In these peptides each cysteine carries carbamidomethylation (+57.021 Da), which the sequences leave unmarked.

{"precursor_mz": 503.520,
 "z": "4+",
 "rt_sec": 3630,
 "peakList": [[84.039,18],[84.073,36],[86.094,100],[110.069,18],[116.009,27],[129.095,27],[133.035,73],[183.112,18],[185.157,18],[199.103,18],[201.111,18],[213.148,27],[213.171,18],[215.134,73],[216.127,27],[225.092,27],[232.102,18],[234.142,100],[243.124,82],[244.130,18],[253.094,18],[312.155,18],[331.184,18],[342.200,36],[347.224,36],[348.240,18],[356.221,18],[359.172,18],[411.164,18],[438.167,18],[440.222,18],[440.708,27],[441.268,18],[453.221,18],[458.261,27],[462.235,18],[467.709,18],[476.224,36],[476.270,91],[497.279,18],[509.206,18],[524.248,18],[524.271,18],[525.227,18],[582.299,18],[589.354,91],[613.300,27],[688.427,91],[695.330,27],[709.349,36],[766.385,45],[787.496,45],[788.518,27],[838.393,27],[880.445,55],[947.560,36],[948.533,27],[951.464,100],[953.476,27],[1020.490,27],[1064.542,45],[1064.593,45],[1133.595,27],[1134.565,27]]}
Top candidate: LEISHDANALCVVIEISK, 99%
Chemical formula: C87H147N23O29S
Intensity explained: 49%
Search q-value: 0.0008
Organism: Helicobacter pylori
Explained peaks: {"imm L/I": 86.094, "imm H": 110.069, "y2": 234.142, "internal-HD": 253.094, "internal-VIE": 342.200, "y3": 347.224, "b3": 356.221, "internal-CVV": 359.172, "internal-SHDA": 411.164, "b8++": 440.708, "internal-VVIE": 441.268, "y4-H2O": 458.261, "b9-NH3++": 467.709, "b9++": 476.224, "y4": 476.270, "y5": 589.354, "y6": 688.427, "b6": 695.330, "b7": 766.385, "y7": 787.496, "b16-H2O++": 880.445, "b9": 951.464, "b10": 1064.542}

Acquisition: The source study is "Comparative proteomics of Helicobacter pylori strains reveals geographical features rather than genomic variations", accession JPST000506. Sample details: organism: Helicobacter pylori. Enzyme used for proteolysis: trypsin.